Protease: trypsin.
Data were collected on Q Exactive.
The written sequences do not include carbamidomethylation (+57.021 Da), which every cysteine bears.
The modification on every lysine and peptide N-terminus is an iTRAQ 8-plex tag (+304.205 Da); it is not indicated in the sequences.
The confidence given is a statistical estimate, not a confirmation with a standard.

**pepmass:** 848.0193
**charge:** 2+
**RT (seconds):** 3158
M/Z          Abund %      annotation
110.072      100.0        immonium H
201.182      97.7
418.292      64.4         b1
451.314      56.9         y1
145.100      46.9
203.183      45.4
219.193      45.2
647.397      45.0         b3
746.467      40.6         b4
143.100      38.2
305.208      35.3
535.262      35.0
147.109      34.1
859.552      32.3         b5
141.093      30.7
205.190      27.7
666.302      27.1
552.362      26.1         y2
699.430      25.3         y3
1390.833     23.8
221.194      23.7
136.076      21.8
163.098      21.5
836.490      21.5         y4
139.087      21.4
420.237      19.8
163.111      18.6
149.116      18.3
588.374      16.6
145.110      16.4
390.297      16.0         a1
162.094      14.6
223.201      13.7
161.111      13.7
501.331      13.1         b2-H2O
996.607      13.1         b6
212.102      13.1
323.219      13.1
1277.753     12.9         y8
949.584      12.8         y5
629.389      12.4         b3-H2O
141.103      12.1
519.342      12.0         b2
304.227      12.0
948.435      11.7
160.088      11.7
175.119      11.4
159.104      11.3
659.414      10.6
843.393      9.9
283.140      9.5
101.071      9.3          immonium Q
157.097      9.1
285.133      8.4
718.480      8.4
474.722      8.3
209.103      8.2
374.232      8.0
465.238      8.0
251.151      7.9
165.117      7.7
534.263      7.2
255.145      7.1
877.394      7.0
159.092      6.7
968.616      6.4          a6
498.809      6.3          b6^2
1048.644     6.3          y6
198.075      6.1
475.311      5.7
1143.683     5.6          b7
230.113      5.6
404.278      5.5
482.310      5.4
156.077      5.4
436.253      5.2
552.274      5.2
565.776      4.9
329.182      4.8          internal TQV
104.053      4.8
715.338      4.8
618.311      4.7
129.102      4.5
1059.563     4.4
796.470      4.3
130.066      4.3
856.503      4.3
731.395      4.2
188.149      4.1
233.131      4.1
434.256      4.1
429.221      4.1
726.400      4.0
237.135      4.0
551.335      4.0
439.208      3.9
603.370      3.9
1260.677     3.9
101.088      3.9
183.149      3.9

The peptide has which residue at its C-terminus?
K, that is, lysine.

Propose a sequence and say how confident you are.
ITQVLHFTK
Estimated probability: 99%